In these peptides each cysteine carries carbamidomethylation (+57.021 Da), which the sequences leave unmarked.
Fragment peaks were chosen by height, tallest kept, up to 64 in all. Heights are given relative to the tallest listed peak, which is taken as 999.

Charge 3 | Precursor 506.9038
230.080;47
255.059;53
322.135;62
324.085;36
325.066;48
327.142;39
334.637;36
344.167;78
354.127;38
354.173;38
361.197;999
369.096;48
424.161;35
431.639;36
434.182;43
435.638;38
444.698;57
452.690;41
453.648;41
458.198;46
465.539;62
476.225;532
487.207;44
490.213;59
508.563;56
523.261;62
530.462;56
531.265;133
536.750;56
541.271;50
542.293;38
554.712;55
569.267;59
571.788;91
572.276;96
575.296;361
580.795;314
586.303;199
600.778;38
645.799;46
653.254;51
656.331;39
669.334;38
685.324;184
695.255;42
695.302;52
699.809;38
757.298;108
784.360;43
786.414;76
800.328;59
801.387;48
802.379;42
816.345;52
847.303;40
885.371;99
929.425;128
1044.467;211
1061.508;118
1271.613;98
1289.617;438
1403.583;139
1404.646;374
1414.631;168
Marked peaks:
  361.20 y2 +WR
  476.23 y3 +D
  575.30 y4 +V
  1061.51 y8
  531.27 y8 2+
  580.80 y9 2+ +V
  1289.62 y10 +E
  1404.65 y11 +D
  230.08 b2 +ND
  816.35 b7
  344.17 y2-NH3
  444.70 y7-NH3 2+
  1044.47 y8-NH3
  571.79 y9-H2O 2+
  572.28 y9-NH3 2+
  1271.61 y10-H2O
Likeliest peptide: NDEVRDSQVDWR
Estimated confidence: 0.99
Next best: nothing close
Molecular formula: C62H95N21O24; Precursor error: +2.4 ppm; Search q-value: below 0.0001; Taxon: Caulobacter vibrioides

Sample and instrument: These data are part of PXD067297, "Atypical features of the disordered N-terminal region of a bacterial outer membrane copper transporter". The biological material was derived from Caulobacter vibrioides NA1000. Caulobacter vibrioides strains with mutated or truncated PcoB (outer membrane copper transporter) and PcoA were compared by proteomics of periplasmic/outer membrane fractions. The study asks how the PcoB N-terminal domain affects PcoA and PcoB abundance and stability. Digestion enzyme: trypsin. MS used: timsTOF Pro.